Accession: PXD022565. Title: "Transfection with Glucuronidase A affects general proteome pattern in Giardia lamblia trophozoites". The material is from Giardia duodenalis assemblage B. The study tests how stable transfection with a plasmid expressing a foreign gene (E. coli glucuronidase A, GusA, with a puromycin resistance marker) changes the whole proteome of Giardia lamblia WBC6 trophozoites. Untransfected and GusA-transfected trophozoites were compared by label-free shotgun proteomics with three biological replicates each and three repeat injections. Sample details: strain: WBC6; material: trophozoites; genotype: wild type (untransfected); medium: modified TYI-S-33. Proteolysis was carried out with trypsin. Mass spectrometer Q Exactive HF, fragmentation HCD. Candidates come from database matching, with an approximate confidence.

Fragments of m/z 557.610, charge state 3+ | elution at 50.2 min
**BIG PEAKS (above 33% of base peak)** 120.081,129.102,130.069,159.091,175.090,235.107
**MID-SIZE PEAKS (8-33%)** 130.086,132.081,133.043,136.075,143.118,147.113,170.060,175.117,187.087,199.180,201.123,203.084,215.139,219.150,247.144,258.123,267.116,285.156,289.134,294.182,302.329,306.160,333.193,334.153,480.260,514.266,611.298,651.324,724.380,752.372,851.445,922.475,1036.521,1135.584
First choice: MAWFVNAVTHGYFK
Est. probability: 0.99
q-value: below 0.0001
Precursor neutral mass: 1669.808 Da
Order not shown by the fragments: M1-A2, W3-F4, G11-Y12
Fragment ions:
* 159.091 = Imm-W
* 120.081 = Imm-F
* 175.090 = a2
* 129.102 = y1-18
* 136.075 = Imm-Y
* 147.113 = y1
* 306.160 = int. WF-28
* 1036.521 = y9
* 752.372 = y6
* 203.084 = b2
* 258.123 = int. AW
* 130.086 = y1-17
* 219.150 = int. FV-28
* 334.153 = int. WF
* 851.445 = y7
* 1135.584 = y10
* 294.182 = y2
* 201.123 = int. VT
* 651.324 = y5
* 514.266 = y4
* 247.144 = int. FV
* 922.475 = y8
* 285.156 = int. VNA